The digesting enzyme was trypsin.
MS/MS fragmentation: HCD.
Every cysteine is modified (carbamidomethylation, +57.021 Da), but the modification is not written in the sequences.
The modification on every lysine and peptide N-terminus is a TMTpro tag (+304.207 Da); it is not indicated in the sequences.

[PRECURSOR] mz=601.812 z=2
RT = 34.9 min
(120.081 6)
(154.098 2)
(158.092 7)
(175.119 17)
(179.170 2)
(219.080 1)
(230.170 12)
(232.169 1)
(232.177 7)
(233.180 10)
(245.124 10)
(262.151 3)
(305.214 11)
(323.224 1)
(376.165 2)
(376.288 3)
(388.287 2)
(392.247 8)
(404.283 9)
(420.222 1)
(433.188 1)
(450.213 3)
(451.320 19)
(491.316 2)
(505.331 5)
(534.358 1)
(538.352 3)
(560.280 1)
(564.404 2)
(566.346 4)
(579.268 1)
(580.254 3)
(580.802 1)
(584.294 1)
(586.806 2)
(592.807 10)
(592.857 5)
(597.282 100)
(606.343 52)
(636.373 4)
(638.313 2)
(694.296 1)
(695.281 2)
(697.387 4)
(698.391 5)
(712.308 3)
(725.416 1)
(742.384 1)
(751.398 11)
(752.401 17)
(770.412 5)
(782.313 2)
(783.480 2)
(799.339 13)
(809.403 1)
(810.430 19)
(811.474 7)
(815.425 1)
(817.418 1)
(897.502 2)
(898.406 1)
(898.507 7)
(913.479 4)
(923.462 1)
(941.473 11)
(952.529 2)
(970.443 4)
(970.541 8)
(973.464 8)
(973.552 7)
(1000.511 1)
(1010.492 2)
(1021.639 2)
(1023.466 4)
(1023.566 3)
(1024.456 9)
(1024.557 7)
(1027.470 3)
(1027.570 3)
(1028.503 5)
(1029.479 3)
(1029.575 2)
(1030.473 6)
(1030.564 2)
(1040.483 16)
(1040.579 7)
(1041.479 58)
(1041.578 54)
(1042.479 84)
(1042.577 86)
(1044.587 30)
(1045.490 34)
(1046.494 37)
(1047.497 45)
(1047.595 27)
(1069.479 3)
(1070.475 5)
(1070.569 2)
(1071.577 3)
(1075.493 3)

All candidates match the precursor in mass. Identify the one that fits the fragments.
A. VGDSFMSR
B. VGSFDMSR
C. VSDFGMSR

It is C, VSDFGMSR. Matched b and y ion counts: 7 for A, 7 for B and 12 for C.

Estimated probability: 99%
Peak annotations:
ion	m/z
immonium F	120.081
y1-NH3	158.092
y1	175.119
y2-NH3	245.124
y2	262.151
intact tag	305.214
y3-NH3	376.165
a1	376.288
b1	404.283
y4-NH3	433.188
y4	450.213
b2	491.316
y5-H2O	579.268
y5-NH3	580.254
parent-H2O++	592.807
y5	597.282
b3	606.343
y6-H2O	694.296
y6-NH3	695.281
y6	712.308
y7-NH3	782.313
y7	799.339
b5	810.430
a6	913.479
b6-H2O	923.462
b6	941.473
a7	1000.511
b7-H2O	1010.492
b7	1028.503